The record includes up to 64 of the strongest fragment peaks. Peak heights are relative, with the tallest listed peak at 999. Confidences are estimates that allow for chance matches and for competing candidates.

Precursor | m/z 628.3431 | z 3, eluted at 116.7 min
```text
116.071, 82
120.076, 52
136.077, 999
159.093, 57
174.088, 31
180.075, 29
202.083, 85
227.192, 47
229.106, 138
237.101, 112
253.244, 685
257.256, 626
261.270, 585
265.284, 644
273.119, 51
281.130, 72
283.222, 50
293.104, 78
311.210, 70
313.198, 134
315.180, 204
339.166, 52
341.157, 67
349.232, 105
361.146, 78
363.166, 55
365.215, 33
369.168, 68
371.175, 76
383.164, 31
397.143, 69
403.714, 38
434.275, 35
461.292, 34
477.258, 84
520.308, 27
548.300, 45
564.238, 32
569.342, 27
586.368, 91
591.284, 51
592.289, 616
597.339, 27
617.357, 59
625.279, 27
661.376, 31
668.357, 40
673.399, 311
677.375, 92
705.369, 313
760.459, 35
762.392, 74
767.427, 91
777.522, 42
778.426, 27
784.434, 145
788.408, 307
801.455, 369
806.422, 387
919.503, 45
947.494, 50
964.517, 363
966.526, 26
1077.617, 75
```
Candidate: [TMTpro]-DGDLTLYQSNAILR (prob. 70%); else [TMTpro]-DGDITLYQSNAILR (prob. 25%)
These differ only by I and L, which have the same mass.
Measured neutral mass: 1882.007 Da
Assigned peaks under the best match: imm Y 136.077, int(SN-CO) 174.088, int(SN) 202.083, int(SNA) 273.119, b2 477.258, y5-NH3 569.342, y5 586.368, b3 592.289, y6 673.399, a4 677.375, b4 705.369, a5 778.426, y7-NH3 784.434, b5-H2O 788.408, y7 801.455, b5 806.422, b6 919.503, y8-NH3 947.494, y8 964.517, y9 1077.617

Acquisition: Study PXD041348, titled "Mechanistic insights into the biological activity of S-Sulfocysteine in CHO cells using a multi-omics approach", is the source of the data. Species sampled: Cricetulus griseus. The sample: run type: fraction series; strain: CHO-K1 GS; material: cells; extract: tryptic peptides, high pH reversed-phase fraction; fraction: fraction 2. Proteolytic enzyme: trypsin. Instrument used: timsTOF Pro.